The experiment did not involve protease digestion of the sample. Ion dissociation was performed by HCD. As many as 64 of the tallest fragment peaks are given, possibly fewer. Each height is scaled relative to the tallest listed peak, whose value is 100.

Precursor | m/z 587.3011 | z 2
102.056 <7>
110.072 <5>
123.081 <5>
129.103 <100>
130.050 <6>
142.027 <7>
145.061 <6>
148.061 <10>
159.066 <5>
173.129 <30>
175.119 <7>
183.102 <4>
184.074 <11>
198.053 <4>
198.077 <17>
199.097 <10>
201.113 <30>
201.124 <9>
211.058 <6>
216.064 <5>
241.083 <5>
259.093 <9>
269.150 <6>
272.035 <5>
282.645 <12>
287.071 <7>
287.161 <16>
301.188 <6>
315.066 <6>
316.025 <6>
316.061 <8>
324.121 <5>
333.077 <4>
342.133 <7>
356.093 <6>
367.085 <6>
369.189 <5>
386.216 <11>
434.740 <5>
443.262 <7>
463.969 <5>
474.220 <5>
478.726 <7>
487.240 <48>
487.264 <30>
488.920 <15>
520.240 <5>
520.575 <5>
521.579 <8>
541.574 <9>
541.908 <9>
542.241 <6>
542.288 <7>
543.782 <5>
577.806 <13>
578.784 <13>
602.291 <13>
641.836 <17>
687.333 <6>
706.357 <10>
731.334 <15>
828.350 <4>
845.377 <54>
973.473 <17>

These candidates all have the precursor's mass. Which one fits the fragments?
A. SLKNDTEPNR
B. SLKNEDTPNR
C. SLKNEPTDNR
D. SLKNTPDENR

B, sequence SLKNEDTPNR. b and y ion matches: 9 for A, 12 for B, 9 for C and 8 for D.

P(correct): 0.99
Interpreted peaks: 175.119 y1; 386.216 y3; 487.264 y4; 602.291 y5; 731.334 y6; 845.377 y7; 973.473 y8; 487.240 y8^2; 543.782 y9^2; 201.124 b2; 443.262 b4; 687.333 b6; 369.189 y3-NH3; 828.350 y7-NH3; 478.726 y8-NH3^2; 173.129 a2; 578.784 parent-NH3^2; 102.056 Imm-E